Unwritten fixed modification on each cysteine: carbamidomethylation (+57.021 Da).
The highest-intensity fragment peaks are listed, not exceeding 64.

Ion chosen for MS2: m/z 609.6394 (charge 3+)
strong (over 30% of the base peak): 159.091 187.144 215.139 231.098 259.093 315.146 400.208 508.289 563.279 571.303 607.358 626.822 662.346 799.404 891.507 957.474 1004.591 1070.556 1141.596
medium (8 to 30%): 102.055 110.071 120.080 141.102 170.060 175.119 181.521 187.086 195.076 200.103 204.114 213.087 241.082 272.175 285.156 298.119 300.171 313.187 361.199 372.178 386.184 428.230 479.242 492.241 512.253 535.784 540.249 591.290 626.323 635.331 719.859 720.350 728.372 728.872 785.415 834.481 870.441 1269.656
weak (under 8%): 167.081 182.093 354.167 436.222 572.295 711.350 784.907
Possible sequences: {"EELWQALSAHVAMWR": "99%"}
Chemical formula: C83H123N23O22S; Calculated mass: 1825.8934 Da; Precursor mass error: +1.6 ppm; Intensity explained: 68%; From protein: Arginine decarboxylase (TGME49_280700, A0A125YK43); Residues: 207-221; Measured neutral mass: 1825.896 Da; Residues whose order the peaks leave open: none
Peak identities: 102.055: a1 | 110.071: Imm-H | 159.091: Imm-W | 175.119: y1 | 200.103: QA internal | 231.098: a2 | 241.082: b2-H2O | 259.093: b2 | 272.175: LW-CO internal | 300.171: LW internal | 313.187: QAL internal | 315.146: WQ internal | 354.167: b3-H2O | 361.199: y2 | 372.178: b3 | 386.184: WQA internal | 400.208: y6++ | 428.230: LWQ internal | 479.242: y8++ | 492.241: y3 | 535.784: y9++ | 540.249: b4-H2O | 563.279: y4 | 571.303: y10++ | 626.323: y11-H2O++ | 626.822: y11-NH3++ | 635.331: y11++ | 662.346: y5 | 719.859: y12-NH3++ | 728.372: y12++ | 728.872: y12++ 13C | 784.907: y13++ | 785.415: y13++ 13C | 799.404: y6 | 870.441: b7 | 957.474: b8 | 1070.556: y9 | 1141.596: y10 | 1269.656: y11
Probable co-eluting peptide: TLLGNLVGYLR (2+, m/z 609.86): 215.139: b2 | 508.289: y4 | 607.358: y5 | 834.481: y7 | 891.507: y8 | 1004.591: y9

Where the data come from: Sample: Toxoplasma gondii ME49. Conditions of this sample: strain: ME49; extract: in-gel tryptic digest. Proteins were proteolysed with trypsin. Which instrument? Orbitrap Eclipse.